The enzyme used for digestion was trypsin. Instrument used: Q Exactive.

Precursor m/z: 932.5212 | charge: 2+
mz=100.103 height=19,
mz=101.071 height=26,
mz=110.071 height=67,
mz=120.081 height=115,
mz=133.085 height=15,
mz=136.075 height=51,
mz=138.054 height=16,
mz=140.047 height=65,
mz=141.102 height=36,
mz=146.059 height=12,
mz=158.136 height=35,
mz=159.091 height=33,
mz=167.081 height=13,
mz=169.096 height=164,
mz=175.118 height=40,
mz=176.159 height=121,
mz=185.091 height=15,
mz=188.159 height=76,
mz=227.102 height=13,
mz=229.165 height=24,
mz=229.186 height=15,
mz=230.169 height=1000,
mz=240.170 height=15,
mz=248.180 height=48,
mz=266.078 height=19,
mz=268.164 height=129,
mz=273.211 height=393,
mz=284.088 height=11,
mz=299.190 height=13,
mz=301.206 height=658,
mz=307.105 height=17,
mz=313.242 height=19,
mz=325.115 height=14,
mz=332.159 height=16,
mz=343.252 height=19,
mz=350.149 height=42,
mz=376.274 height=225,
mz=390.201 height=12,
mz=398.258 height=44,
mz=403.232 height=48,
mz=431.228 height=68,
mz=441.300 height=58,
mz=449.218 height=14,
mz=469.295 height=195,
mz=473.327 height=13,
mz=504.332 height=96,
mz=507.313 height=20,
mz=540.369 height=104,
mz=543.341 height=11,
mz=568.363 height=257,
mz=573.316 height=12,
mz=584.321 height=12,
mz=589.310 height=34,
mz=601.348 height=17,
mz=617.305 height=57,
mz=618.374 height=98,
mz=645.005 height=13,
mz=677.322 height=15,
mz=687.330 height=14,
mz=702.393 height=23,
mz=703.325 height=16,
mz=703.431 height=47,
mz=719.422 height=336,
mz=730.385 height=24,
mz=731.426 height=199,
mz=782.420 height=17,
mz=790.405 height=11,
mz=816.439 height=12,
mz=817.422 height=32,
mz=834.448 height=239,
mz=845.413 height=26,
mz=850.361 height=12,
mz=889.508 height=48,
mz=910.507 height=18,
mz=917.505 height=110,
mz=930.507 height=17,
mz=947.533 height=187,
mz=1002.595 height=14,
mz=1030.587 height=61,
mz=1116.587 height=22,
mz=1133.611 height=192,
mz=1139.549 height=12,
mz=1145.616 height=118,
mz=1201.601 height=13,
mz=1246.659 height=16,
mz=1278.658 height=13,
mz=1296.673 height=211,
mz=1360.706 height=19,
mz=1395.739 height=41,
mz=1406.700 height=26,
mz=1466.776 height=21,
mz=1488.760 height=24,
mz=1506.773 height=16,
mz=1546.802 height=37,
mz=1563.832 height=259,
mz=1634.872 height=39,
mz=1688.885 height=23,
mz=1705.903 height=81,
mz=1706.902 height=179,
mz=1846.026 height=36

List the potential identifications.
[TMT6plex]-APAVYWIDTNQK[TMT6plex] 99%

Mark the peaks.
101.071: Imm-Q
136.075: Imm-Y
141.102: internal-PA-CO
159.091: Imm-W
169.096: internal-PA
230.169: cleaved tag
268.164: internal-PAV
273.211: a1
301.206: b1
350.149: internal-YW
376.274: y1
398.258: b2
431.228: internal-PAVY
441.300: a3
449.218: internal-VYW
469.295: b3
504.332: y2
540.369: a4
568.363: b4
601.348: y3-NH3
617.305: internal-PAVYW
618.374: y3
702.393: y4-NH3
703.431: a5
719.422: y4
730.385: internal-PAVYWI
731.426: b5
782.420: y11(2+)
816.439: y5-H2O
817.422: y5-NH3
834.448: y5
889.508: a6
917.505: b6
930.507: y6-NH3
947.533: y6
1002.595: a7
1030.587: b7
1116.587: y7-NH3
1133.611: y7
1145.616: b8
1246.659: b9
1278.658: y8-H2O
1296.673: y8
1360.706: b10
1395.739: y9
1466.776: y10
1488.760: b11
1546.802: y11-NH3
1563.832: y11

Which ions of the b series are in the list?
b1, b2, b3, b4, b5, b6, b7, b8, b9, b10 and b11.